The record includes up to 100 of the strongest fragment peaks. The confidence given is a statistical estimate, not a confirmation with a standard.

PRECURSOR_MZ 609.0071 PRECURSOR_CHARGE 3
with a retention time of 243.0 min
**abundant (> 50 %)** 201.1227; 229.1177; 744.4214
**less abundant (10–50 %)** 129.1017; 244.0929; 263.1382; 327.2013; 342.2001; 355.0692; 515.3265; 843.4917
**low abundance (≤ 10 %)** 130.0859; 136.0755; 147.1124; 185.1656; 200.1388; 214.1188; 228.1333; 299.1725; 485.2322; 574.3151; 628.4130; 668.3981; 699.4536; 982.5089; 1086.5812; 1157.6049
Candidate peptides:
1) DLLVNLANEVGLQDAIK | 0.99
Mods: none
Monoisotopic mass: 1823.9993 Da
Mass error: +0.1 ppm
Matched intensity: 80%
Cleavages seen: 8 of 16
Measured neutral mass: 1823.999 Da
Fragment assignments:
129.1017,y1-H2O
130.0859,y1-NH3
147.1124,y1
200.1388,NL-CO internal
201.1227,a2
214.1188,VN internal
228.1333,NL internal
229.1177,b2
244.0929,NE internal
299.1725,NLA internal
327.2013,LVN internal
342.2001,b3
574.3151,y5
668.3981,b6
744.4214,y7
843.4917,y8
982.5089,b9
1086.5812,y10
1157.6049,y11

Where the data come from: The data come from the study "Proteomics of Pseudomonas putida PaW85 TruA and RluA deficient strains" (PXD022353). Sample from Pseudomonas putida KT2440. Recorded for this sample: strain: PaW85 (KT2440 isogenic); material: whole cells; genotype: wild type; medium: M9 glucose + casamino acids; time: mid-log phase. For digestion, trypsin was used. Data were collected on LTQ Orbitrap XL.